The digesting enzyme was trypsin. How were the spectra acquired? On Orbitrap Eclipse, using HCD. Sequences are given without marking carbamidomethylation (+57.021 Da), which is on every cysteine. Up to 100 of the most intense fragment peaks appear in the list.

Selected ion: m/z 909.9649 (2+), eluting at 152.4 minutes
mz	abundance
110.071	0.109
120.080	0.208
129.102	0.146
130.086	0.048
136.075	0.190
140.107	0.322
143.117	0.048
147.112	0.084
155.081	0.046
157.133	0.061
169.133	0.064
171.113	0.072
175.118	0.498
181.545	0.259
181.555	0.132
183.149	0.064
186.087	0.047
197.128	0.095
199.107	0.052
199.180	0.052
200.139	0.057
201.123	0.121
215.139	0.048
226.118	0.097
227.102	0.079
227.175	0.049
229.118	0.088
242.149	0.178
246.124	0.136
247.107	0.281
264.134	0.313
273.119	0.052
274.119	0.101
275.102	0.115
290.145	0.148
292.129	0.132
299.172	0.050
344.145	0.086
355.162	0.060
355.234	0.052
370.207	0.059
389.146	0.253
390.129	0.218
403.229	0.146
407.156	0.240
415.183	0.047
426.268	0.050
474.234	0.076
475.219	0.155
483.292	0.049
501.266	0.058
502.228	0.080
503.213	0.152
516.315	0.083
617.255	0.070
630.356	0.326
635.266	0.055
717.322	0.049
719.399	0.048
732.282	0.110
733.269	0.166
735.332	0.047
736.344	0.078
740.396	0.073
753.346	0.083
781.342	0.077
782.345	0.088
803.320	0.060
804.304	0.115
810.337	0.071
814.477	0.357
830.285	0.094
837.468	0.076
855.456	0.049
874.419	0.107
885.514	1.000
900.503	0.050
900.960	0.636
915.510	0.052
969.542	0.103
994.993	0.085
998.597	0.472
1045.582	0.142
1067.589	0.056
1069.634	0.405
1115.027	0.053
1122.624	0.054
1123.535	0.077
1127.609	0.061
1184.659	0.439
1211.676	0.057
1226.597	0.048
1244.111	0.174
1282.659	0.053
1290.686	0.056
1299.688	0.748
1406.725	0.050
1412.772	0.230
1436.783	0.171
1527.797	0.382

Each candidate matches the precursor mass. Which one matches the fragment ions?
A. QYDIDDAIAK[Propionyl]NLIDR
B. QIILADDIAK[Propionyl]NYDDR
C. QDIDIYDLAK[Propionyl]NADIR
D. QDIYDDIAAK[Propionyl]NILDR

QYDIDDAIAK[Propionyl]NLIDR, labeled A. b and y ions with a match: 16 for A, 4 for B, 2 for C and 11 for D.

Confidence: 90%
Peak assignments: y7 885.51 | y11 1299.69 | p-H2O++ 900.96 | y1 175.12 | y8 998.60 | y10 1184.66 | y9 1069.63 | y13 1527.80 | y6 814.48 | y5 630.36 | a2 264.13 | b3-H2O 389.15 | b3 407.16 | y12 1412.77 | b3-NH3 390.13 | Y immonium 136.08 | b6-NH3 733.27 | b4-NH3 503.21 | y2 290.15 | y3 403.23 | b2 292.13 | int. DI-CO 201.12 | b7-NH3 804.30 | b2-NH3 275.10 | b6-H2O 732.28 | b2-H2O 274.12 | int. DI 229.12 | int. DID 344.15 | y4 516.32 | b4-H2O 502.23 | b5-H2O 617.26 | b7-H2O 803.32 | int. AK[Propionyl]N 370.21 | b5 635.27 | y11-NH3 1282.66 | int. LI-CO 199.18 | y2-NH3 273.12 | int. K[Propionyl]N 299.17 | int. LI 227.18 | int. IAK[Propionyl]N 483.29 | int. IDDA 415.18